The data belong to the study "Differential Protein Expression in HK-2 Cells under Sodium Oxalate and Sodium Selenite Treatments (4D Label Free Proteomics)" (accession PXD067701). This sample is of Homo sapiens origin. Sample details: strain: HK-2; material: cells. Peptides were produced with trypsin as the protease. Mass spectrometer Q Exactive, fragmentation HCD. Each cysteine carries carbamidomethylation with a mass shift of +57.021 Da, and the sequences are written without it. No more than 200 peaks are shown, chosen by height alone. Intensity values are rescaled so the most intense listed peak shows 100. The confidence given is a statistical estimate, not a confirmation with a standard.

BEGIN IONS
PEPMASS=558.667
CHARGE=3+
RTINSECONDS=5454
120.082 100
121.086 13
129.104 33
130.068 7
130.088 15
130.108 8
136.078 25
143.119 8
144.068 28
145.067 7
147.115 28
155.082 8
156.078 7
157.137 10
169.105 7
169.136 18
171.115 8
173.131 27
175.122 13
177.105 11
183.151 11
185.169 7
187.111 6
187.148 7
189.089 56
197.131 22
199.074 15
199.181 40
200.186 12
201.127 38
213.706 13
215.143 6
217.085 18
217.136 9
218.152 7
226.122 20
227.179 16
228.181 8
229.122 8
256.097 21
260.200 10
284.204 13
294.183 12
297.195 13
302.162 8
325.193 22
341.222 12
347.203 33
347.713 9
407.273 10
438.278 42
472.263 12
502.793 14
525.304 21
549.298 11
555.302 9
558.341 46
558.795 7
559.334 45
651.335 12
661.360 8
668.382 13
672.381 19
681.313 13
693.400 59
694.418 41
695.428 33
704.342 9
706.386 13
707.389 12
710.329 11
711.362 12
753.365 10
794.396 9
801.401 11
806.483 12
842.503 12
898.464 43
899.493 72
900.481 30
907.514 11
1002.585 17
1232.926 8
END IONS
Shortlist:
1) TVFPGAVPVLPASPPPK - 99%
Theoretical neutral mass: 1672.9552 Da; Share of listed intensity explained: 34%; From protein: Epidermal growth factor receptor substrate 15-like 1 (EPS15L1, Q9UBC2)
Fragment ions: 120.082 (immonium F); 121.086 (immonium F 13C); 129.104 (y1-H2O); 130.088 (y1-NH3); 130.108 (y1-H2O 13C); 147.115 (y1); 171.115 (y3 2+); 173.131 (a2); 201.127 (b2); 226.122 (internal-PGA); 325.193 (internal-PGAV); 341.222 (y3); 347.203 (y7 2+); 407.273 (internal-PVLP); 438.278 (y4); 525.304 (y5); 555.302 (b6-H2O); 672.381 (b7); 693.400 (y7); 806.483 (y8)